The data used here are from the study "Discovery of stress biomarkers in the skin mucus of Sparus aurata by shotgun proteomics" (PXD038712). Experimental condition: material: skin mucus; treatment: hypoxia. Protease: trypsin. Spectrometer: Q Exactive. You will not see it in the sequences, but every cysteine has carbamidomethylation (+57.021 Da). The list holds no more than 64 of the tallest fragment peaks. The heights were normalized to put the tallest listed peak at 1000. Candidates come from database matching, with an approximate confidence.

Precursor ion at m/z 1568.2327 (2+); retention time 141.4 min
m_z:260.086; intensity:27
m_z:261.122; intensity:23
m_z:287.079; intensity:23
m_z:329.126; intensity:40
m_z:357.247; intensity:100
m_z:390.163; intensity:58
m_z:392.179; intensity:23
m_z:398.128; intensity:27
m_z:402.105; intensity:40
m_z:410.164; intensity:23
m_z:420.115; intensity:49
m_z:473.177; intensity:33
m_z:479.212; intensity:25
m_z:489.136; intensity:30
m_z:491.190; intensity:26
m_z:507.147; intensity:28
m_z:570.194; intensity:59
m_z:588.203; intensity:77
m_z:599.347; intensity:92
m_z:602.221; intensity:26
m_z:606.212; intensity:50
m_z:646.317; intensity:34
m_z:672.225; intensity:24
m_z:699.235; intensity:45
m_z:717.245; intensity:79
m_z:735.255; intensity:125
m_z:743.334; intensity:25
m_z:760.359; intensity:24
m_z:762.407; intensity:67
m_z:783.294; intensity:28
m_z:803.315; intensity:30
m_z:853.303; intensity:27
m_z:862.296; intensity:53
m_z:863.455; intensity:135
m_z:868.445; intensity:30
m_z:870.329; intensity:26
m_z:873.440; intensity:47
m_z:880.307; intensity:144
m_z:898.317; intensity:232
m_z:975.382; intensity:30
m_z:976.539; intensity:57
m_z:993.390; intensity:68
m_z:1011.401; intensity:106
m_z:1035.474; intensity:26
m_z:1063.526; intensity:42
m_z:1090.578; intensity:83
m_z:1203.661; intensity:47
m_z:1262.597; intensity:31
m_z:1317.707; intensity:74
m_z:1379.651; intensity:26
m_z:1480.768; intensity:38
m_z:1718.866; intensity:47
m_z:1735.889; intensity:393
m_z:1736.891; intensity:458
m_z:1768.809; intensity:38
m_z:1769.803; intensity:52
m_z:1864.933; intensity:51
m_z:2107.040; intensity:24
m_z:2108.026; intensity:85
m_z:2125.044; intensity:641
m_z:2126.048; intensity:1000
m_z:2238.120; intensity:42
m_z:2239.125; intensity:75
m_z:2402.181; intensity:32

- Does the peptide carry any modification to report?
  No modifications to list.

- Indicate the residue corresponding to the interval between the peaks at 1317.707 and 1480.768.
  The distance between the peaks is 163.061, which fits the residue mass of tyrosine (Y), 163.063.

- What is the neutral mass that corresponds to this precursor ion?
  Taking the proton mass 1.00728 off the m/z and then multiplying by 2 gives 3134.451 Da.

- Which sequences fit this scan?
  1. DGSCSVEYIPYEPGTYNLNITYGGQPIK (prob. 0.99)

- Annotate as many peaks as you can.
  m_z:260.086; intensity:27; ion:b3
m_z:261.122; intensity:23; ion:int. PY
m_z:287.079; intensity:23; ion:none
m_z:329.126; intensity:40; ion:none
m_z:357.247; intensity:100; ion:y3
m_z:390.163; intensity:58; ion:int. PYE
m_z:392.179; intensity:23; ion:int. VEY
m_z:398.128; intensity:27; ion:none
m_z:402.105; intensity:40; ion:b4-H2O
m_z:410.164; intensity:23; ion:none
m_z:420.115; intensity:49; ion:b4
m_z:473.177; intensity:33; ion:none
m_z:479.212; intensity:25; ion:int. SVEY
m_z:489.136; intensity:30; ion:b5-H2O
m_z:491.190; intensity:26; ion:none
m_z:507.147; intensity:28; ion:b5
m_z:570.194; intensity:59; ion:none
m_z:588.203; intensity:77; ion:b6-H2O
m_z:599.347; intensity:92; ion:y6
m_z:602.221; intensity:26; ion:none
m_z:606.212; intensity:50; ion:b6
m_z:646.317; intensity:34; ion:int. PGTYNL
m_z:672.225; intensity:24; ion:none
m_z:699.235; intensity:45; ion:none
m_z:717.245; intensity:79; ion:b7-H2O
m_z:735.255; intensity:125; ion:b7
m_z:743.334; intensity:25; ion:none
m_z:760.359; intensity:24; ion:none
m_z:762.407; intensity:67; ion:y7
m_z:783.294; intensity:28; ion:none
m_z:803.315; intensity:30; ion:none
m_z:853.303; intensity:27; ion:none
m_z:862.296; intensity:53; ion:none
m_z:863.455; intensity:135; ion:y8
m_z:868.445; intensity:30; ion:y16^2
m_z:870.329; intensity:26; ion:a8
m_z:873.440; intensity:47; ion:none
m_z:880.307; intensity:144; ion:b8-H2O
m_z:898.317; intensity:232; ion:b8
m_z:975.382; intensity:30; ion:none
m_z:976.539; intensity:57; ion:y9
m_z:993.390; intensity:68; ion:b9-H2O
m_z:1011.401; intensity:106; ion:b9
m_z:1035.474; intensity:26; ion:none
m_z:1063.526; intensity:42; ion:none
m_z:1090.578; intensity:83; ion:y10
m_z:1203.661; intensity:47; ion:y11
m_z:1262.597; intensity:31; ion:none
m_z:1317.707; intensity:74; ion:y12
m_z:1379.651; intensity:26; ion:none
m_z:1480.768; intensity:38; ion:y13
m_z:1718.866; intensity:47; ion:y16-NH3
m_z:1735.889; intensity:393; ion:y16
m_z:1736.891; intensity:458; ion:y16 M+1
m_z:1768.809; intensity:38; ion:none
m_z:1769.803; intensity:52; ion:none
m_z:1864.933; intensity:51; ion:y17
m_z:2107.040; intensity:24; ion:y19-H2O
m_z:2108.026; intensity:85; ion:y19-NH3
m_z:2125.044; intensity:641; ion:y19
m_z:2126.048; intensity:1000; ion:y19 M+1
m_z:2238.120; intensity:42; ion:y20
m_z:2239.125; intensity:75; ion:y20 M+1
m_z:2402.181; intensity:32; ion:none

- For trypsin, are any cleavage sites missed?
  There are none.

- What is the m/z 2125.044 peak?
  The ion at m/z 2125.044 is y19, corresponding to the last 19 residues (PYEPGTYNLNITYGGQPIK), charge 1+.